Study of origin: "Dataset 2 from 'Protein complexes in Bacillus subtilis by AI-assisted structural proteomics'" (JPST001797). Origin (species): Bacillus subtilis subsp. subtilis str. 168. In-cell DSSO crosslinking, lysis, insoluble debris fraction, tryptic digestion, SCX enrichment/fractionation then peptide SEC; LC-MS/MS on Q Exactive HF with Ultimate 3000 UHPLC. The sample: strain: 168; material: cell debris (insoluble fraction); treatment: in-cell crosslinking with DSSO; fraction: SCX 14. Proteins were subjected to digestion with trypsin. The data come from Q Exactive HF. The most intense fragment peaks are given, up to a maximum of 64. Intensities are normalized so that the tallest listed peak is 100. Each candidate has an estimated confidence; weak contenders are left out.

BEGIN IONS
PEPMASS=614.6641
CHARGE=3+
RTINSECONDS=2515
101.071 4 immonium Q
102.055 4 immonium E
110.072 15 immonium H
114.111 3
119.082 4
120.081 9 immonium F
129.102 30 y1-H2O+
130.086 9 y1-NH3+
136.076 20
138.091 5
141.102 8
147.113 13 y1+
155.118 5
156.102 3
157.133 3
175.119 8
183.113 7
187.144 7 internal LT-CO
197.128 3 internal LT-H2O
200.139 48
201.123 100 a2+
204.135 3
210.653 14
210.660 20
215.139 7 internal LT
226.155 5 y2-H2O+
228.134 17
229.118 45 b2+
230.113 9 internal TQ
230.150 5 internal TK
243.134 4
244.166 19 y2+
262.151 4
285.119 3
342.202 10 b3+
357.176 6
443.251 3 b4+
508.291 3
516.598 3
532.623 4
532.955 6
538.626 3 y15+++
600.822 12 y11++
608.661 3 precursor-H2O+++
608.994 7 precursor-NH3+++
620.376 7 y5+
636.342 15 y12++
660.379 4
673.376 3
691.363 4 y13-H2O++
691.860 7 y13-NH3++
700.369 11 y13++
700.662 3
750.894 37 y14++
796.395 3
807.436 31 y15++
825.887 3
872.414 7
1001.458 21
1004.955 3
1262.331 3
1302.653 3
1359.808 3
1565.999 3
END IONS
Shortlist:
* DILTQAGETGHVFTKPK, very high, 99%
Mods: none
Chemical formula: C82H132N22O26
Matched intensity: 63%
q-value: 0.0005
Organism: Bacillus subtilis
Precursor neutral mass: 1840.970 Da
Residues whose order the peaks leave open: D1-I2, G7-V12, F13-K15